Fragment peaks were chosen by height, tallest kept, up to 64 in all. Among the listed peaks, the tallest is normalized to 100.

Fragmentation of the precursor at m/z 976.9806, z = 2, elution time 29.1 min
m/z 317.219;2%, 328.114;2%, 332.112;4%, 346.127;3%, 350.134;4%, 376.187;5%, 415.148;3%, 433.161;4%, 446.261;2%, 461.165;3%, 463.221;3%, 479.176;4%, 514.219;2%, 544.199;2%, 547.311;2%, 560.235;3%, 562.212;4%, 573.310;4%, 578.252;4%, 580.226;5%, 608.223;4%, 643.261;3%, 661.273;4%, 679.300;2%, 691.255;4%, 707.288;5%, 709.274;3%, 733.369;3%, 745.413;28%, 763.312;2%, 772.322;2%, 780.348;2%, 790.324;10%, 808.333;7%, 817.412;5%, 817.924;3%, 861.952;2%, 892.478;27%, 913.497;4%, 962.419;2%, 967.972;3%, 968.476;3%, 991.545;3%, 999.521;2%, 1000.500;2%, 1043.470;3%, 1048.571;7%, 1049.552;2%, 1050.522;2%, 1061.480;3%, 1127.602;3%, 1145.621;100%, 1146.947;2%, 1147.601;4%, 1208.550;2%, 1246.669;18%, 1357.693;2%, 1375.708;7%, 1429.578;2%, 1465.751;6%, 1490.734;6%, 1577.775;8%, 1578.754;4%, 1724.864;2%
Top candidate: VEFSDETPGVFPTTEGLK
P(correct): 0.99
PTMs: none; Protein match: Lipoprotein (MXAN_1162, Q1DD51); Location: 353-370; Protein's organism: Myxococcus xanthus; Precursor neutral mass: 1951.947 Da
Matched peaks: 317.219: y3, 328.114: int. DET-H2O, 332.112: int. SDE, 346.127: int. DET, 350.134: int. FSD, 376.187: b3, 446.261: y4, 463.221: b4, 479.176: int. EFSD, 547.311: y5, 560.235: b5-H2O, 573.310: y11^2+, 578.252: b5, 707.288: b6, 745.413: y7, 780.348: a7, 790.324: b7-H2O, 808.333: b7, 892.478: y8, 962.419: b9, 967.972: p-H2O^2+, 968.476: p-NH3^2+, 991.545: y9, 1043.470: b10-H2O, 1048.571: y10, 1061.480: b10, 1127.602: y11-H2O, 1145.621: y11, 1208.550: b11, 1246.669: y12, 1357.693: y13-H2O, 1375.708: y13, 1490.734: y14, 1577.775: y15, 1724.864: y16

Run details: Derived from Myxococcus xanthus DK 1622. The sample: strain: DK1622 background; material: cells. The proteins underwent trypsin digestion. MS2 spectra: HCD, acquired on Orbitrap Exploris 480.